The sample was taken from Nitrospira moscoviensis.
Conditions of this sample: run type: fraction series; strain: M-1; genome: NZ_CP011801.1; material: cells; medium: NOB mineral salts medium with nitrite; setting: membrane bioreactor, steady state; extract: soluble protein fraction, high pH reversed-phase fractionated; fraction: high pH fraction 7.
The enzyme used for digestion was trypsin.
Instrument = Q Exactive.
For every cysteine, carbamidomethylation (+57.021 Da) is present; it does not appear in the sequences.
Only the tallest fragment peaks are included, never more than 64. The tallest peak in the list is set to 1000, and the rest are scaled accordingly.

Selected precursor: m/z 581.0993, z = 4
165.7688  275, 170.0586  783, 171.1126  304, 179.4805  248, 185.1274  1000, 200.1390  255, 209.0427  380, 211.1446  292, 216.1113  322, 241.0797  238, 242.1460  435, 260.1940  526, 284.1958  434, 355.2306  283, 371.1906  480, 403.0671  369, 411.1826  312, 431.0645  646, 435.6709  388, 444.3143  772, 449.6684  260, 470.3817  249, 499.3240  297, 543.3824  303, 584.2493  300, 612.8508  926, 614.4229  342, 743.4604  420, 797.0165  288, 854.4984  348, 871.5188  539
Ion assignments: [(260.1940, "y(2)"), (444.3143, "y(4)"), (543.3824, "y(5)"), (614.4229, "y(6)"), (743.4604, "y(7)"), (871.5188, "y(8)"), (185.1274, "b(2)"), (284.1958, "b(3)"), (612.8508, "b(12)^2"), (854.4984, "y(8)-NH3"), (171.1126, "int AV"), (242.1460, "int LQ"), (355.2306, "int LLQ"), (371.1906, "int LQE")]
Likeliest peptide: IAVKDGKIEGVNLLQEAVAILK
Estimated probability: 90%
Modified residues: none
Chemical formula: C105H185N27O31
Calculated mass: 2320.3730 Da
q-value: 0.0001
Order taken from the database: I1-A2, K4-N12, A19-I20, L21-K22